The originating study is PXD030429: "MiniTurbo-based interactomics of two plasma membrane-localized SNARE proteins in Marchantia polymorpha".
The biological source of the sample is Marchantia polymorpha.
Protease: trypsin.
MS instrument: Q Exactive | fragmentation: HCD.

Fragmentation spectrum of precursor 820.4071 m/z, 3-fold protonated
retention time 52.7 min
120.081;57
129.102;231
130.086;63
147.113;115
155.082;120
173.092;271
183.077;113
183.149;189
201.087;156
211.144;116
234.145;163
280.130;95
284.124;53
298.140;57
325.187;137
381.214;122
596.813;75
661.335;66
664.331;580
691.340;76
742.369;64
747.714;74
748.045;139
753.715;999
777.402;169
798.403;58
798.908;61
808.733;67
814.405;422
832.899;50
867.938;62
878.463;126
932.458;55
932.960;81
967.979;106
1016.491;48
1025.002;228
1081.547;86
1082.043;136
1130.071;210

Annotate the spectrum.
y1+ (147.113), y2+ (234.145), y3+ (381.214), y6+ (664.331), y8+ (878.463), y11++ (596.813), y12++ (661.335), y15++ (867.938), y16++ (932.458), y17++ (967.979), y18++ (1025.002), y19++ (1081.547), y20++ (1130.071), y20+++ (753.715), b2+ (201.087), b3+ (298.140), y1-H2O+ (129.102), y1-NH3+ (130.086), y18-NH3++ (1016.491), b2-H2O+ (183.077), b3-H2O+ (280.130), b15-H2O++ (832.899), a2+ (173.092), precursor-H2O+++ (814.405), int PG (155.082), int PL-CO (183.149), int PL (211.144), int PGE (284.124), int PLN (325.187), immonium F (120.081), y16++ iso1 (932.960), y19++ iso1 (1082.043)

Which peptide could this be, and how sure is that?
  EAPLNAEQREEGEKTIPGEFSK (99%)